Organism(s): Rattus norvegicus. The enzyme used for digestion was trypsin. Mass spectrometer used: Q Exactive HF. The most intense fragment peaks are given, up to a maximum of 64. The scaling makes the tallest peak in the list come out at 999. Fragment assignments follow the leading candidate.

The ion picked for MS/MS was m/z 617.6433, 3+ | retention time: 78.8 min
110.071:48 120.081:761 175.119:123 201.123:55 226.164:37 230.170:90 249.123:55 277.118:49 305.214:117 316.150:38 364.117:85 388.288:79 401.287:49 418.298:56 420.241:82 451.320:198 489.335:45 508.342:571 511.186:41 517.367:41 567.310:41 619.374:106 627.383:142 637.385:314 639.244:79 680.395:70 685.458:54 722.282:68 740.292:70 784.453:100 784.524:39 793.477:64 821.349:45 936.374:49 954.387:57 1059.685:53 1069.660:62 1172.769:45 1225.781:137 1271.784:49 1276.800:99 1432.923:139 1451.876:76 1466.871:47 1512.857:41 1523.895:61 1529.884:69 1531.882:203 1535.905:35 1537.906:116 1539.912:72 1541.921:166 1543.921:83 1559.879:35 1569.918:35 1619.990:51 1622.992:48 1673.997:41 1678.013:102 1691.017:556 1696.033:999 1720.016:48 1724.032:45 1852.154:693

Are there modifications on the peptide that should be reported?
Yes. Modification list: oxidation on M3 and a TMTpro tag on K13.

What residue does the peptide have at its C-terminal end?
K (lysine).

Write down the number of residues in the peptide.
13 amino acid residues.

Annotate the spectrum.
451.320: y1 +K[+304.2071]
226.164: y1++
508.342: y2 +G
637.385: y3 +E
784.453: y4 +F
364.117: b3 +TDM[+15.9949]
511.186: b4 +F
639.244: b5 +Q
740.292: b6 +T
954.387: b8 +VD
619.374: y3-H2O
722.282: b6-H2O
821.349: b7-H2O
936.374: b8-H2O
316.150: int TVD
120.081: Imm-F
305.214: intact tag

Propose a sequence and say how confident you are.
TDM[+15.9949]FQTVDLFEGK[+304.2071]
Assignment confidence: 0.99